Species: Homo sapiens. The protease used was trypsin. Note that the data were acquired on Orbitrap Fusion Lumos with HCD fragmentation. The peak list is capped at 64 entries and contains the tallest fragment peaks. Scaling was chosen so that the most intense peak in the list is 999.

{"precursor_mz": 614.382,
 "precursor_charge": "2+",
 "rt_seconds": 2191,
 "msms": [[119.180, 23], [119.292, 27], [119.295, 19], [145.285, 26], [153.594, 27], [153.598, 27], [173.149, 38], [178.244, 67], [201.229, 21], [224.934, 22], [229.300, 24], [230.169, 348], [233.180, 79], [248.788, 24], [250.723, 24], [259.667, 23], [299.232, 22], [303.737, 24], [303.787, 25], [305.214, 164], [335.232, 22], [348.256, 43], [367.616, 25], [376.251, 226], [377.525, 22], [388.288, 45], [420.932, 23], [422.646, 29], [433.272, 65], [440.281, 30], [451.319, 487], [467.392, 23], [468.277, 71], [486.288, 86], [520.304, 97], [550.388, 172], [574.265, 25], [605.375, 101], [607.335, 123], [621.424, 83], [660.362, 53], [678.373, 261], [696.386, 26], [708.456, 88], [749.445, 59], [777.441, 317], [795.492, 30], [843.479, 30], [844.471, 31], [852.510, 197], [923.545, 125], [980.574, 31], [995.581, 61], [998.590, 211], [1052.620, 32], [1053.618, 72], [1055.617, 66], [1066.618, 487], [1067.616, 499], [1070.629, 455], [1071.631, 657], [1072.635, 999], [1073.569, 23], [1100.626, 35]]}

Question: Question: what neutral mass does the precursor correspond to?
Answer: The neutral mass is 1226.749 Da, from (m/z − 1.00728) × 2.

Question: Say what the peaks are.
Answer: {"y1": 451.319, "y2": 550.388, "y3": 621.424, "y4": 708.456, "y5": 795.492, "y6": 852.510, "b1": 376.251, "b2": 433.272, "b3": 520.304, "b4": 607.335, "b5": 678.373, "b6": 777.441, "b5-H2O": 660.362, "a1": 348.256, "a6": 749.445, "prec-H2O^2": 605.375, "cleaved tag": 305.214}

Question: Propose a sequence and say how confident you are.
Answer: (+304.21)-AGSSAVK(+304.21) (confident)